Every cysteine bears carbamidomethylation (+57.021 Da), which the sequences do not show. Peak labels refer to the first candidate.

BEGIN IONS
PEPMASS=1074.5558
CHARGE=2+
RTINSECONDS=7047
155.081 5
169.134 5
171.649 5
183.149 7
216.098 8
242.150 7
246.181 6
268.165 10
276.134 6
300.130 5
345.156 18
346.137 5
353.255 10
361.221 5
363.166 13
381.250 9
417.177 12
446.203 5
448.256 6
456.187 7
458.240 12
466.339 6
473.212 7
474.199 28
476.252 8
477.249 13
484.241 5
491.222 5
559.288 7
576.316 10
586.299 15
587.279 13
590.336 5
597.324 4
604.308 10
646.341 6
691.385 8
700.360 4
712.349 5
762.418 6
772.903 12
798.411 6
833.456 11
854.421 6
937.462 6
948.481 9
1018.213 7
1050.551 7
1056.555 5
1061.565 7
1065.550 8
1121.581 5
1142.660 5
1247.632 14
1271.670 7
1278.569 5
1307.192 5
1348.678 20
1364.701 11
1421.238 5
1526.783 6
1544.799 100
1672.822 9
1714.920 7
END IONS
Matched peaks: 1544.799 y15 | 474.199 b5-NH3 | 1348.678 y13 | 345.156 b3-H2O | 586.299 b6-H2O | 1247.632 y12 | 363.166 b3 | 477.249 y4 | 587.279 b6-NH3 | 417.177 b4-NH3 | 772.903 y15++ | 833.456 y8 | 576.316 a6 | 268.165 internal-GLP | 604.308 b6 | 948.481 y9 | 691.385 y6 | 216.098 b2 | 1065.550 precursor-H2O++ | 242.150 internal-AGL | 473.212 b5-H2O | 1061.565 y10 | 1714.920 y17 | 276.134 internal-FAG | 762.418 y7 | 1526.783 y15-H2O | 484.241 internal-PVTGE | 346.137 b3-NH3 | 590.336 y5 | 491.222 b5 | 597.324 internal-PVTGEI
Leading candidate: QSFAGLPVTGEIDAATIAQMK
Posterior probability: 99%
Alternative assignments: none in contention
Formula: C94H154N24O31S; Calculated mass: 2147.0933 Da; Bond coverage: 14 of 20; Specificity: one end was not made by the enzyme; Stretches of unproven order: Q1-S2, P7-V8, G10-E11, A18-K21

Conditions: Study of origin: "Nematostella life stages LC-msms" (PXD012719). Species sampled: Nematostella vectensis. The peptides come from proteins digested with trypsin. Fragmentation: HCD; instrument: Q Exactive.